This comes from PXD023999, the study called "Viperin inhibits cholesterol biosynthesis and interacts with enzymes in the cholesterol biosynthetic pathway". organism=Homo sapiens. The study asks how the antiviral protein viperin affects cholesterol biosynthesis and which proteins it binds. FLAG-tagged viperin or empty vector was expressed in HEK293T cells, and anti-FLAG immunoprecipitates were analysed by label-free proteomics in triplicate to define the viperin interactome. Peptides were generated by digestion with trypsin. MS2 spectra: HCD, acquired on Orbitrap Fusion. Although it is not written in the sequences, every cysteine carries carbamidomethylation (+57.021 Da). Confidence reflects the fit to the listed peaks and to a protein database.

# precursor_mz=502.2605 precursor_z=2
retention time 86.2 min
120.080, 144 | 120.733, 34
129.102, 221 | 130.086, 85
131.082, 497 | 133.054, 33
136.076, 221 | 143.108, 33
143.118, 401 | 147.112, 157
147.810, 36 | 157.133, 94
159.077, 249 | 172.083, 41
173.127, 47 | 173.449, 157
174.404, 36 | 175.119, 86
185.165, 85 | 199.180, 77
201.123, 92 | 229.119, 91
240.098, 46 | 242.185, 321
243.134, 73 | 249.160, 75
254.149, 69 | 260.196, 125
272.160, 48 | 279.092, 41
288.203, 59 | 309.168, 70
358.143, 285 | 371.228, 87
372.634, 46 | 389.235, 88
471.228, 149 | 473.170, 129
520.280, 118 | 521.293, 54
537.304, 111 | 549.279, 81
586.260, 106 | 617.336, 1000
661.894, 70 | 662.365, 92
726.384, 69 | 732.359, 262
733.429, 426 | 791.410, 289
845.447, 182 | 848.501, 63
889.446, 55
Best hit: SALDPMELK
P(correct): 99%
Lower-ranked matches: nothing close
Elemental formula: C43H74N10O15S; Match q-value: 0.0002; Species: Homo sapiens; Order taken from the database: S1-A2
Annotated peaks: 147.112 y_1 | 260.196 y_2 | 389.235 y_3 | 520.280 y_4 | 617.336 y_5 | 309.168 y_5^2 | 732.359 y_6 | 845.447 y_7 | 159.077 b_2 | 272.160 b_3 | 129.102 y_1-18 | 130.086 y_1-17 | 242.185 y_2-18 | 371.228 y_3-18 | 254.149 b_3-18 | 131.082 a_2 | 358.143 int PME | 471.228 int PMEL | 473.170 int DPME